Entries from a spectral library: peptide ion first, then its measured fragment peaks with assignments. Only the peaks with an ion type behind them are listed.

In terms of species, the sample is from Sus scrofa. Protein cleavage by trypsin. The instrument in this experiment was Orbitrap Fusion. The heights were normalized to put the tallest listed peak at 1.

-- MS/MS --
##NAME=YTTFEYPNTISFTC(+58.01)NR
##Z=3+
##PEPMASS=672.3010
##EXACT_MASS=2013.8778
173.128; 0.05 <IS-CO internal>
175.118; 0.04 <y1>
201.123; 0.04 <IS internal>
212.102; 0.05 <PN internal>
221.127; 0.04 <TF-CO internal>
237.123; 0.09 <a2>
247.108; 0.03 <b2-H2O>
249.124; 0.05 <TF internal>
265.119; 0.07 <b2>
277.117; 0.04 <FE internal>
289.160; 0.03 <y2>
295.141; 0.07 <PNT-H2O internal>
313.151; 0.06 <PNT internal>
348.156; 0.05 <b3-H2O>
378.168; 0.03 <TFE internal>
450.177; 0.07 <y3>
476.216; 0.03 <YPNT internal>
551.224; 0.17 <y4>
596.779; 0.05 <y10-H2O²⁺>
624.269; 0.03 <b5-H2O>
642.279; 0.03 <b5>
687.312; 0.03 <y11²⁺>
698.294; 0.19 <y5>
767.324; 0.03 <y6-H2O>
785.325; 1.00 <y6>
805.345; 0.06 <b6>
898.412; 0.10 <y7>
999.453; 0.07 <y8>
1016.432; 0.04 <b8>
1099.480; 0.06 <b9-H2O>
1100.468; 0.05 <b9-NH3>
1117.484; 0.06 <b9>
1192.541; 0.06 <y10-H2O>
1210.546; 0.05 <y10>
Confidence: near certain, 99%

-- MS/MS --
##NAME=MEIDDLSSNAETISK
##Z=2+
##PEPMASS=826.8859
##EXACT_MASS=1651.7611
147.112; 0.12 <y1>
229.118; 0.09 <ID internal>
233.095; 0.34 <a2>
234.145; 0.17 <y2>
261.090; 0.86 <b2>
344.144; 0.17 <IDD internal>
347.230; 0.10 <y3>
374.176; 0.11 <b3>
448.277; 0.19 <y4>
489.199; 0.06 <b4>
577.323; 0.12 <y5>
604.227; 0.20 <b5>
648.359; 0.07 <y6>
689.319; 0.06 <a6>
717.315; 0.07 <b6>
762.402; 0.09 <y7>
849.431; 0.38 <y8>
918.461; 0.08 <y9-H2O>
936.465; 1.00 <y9>
1049.543; 0.22 <y10>
1164.581; 0.35 <y11>
1279.602; 0.65 <y12>
1392.685; 0.32 <y13>
Confidence: near certain, 99%

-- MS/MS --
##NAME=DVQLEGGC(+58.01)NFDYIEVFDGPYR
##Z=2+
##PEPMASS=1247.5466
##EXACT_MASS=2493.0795
175.120; 0.14 <y1>
187.108; 0.28 <a2>
215.103; 0.17 <b2>
343.164; 0.74 <b3>
456.250; 0.30 <b4>
492.260; 1.00 <y4>
585.292; 0.15 <b5>
607.291; 0.25 <y5>
754.358; 0.82 <y6>
853.422; 0.22 <y7>
982.468; 0.60 <y8>
1095.558; 0.19 <y9>
1258.612; 0.20 <y10>
1259.620; 0.24 <y10 iso1>
1373.663; 0.28 <y11>
1909.826; 0.19 <y16>
1910.826; 0.26 <y16 iso1>
Confidence: near certain, 99%

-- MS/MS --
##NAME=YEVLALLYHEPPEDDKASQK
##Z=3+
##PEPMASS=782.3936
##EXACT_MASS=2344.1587
265.118; 0.61 <a2>
293.113; 1.00 <b2>
298.214; 0.07 <LAL internal>
392.182; 0.38 <b3>
430.174; 0.07 <YHE internal>
543.259; 0.07 <LYHE internal>
557.774; 0.19 <y10²⁺>
561.337; 0.12 <y5>
576.301; 0.10 <b5>
676.361; 0.11 <y6>
690.824; 0.12 <y12²⁺>
772.356; 0.15 <y13²⁺>
828.897; 0.21 <y14²⁺>
885.440; 0.32 <y15²⁺>
912.453; 0.07 <y16-NH3²⁺>
920.958; 0.54 <y16²⁺>
968.997; 0.07 <y17-NH3²⁺>
977.499; 0.58 <y17²⁺>
1017.483; 0.14 <y9>
1018.514; 0.12 <y18-NH3²⁺>
1027.034; 0.70 <y18²⁺>
1091.547; 0.20 <y19²⁺>
1096.525; 0.07 <y10-H2O>
1114.537; 0.99 <y10>
1225.574; 0.06 <y11-H2O>
1243.577; 0.17 <y11>
1380.631; 0.12 <y12>
Confidence: near certain, 99%

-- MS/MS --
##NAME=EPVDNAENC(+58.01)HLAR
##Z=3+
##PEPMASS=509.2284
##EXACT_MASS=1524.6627
158.093; 0.09 <y1-NH3>
173.092; 0.06 <AE-CO internal>
175.119; 0.18 <y1>
187.108; 0.06 <VD-CO internal>
199.108; 0.07 <a2>
201.087; 0.06 <AE internal>
209.092; 0.60 <b2-H2O>
215.103; 0.13 <VD internal>
230.077; 0.23 <DN internal>
246.156; 0.30 <y2>
248.653; 0.06 <y4²⁺>
301.115; 0.11 <DNA internal>
359.240; 0.30 <y3>
386.182; 0.23 <y6²⁺>
423.189; 0.11 <b4-H2O>
441.699; 0.29 <y7-H2O²⁺>
450.704; 0.25 <y7²⁺>
466.214; 0.13 <y12³⁺>
466.548; 0.14 <y12³⁺ iso1>
486.223; 0.67 <y8²⁺>
496.300; 0.29 <y4>
534.732; 0.20 <y9-NH3²⁺>
537.234; 0.06 <b5-H2O>
543.245; 0.51 <y9²⁺>
591.752; 0.17 <y10-H2O²⁺>
592.246; 0.62 <y10-NH3²⁺>
600.757; 1.00 <y10²⁺>
608.271; 0.09 <b6-H2O>
641.287; 0.07 <y11-H2O²⁺>
641.781; 0.19 <y11-NH3²⁺>
650.291; 0.29 <y11²⁺>
657.314; 0.31 <y5>
754.336; 0.04 <y6-NH3>
771.356; 0.71 <y6>
882.386; 0.10 <y7-H2O>
900.398; 0.45 <y7>
971.433; 0.20 <y8>
1085.470; 0.06 <y9>
Confidence: near certain, 99%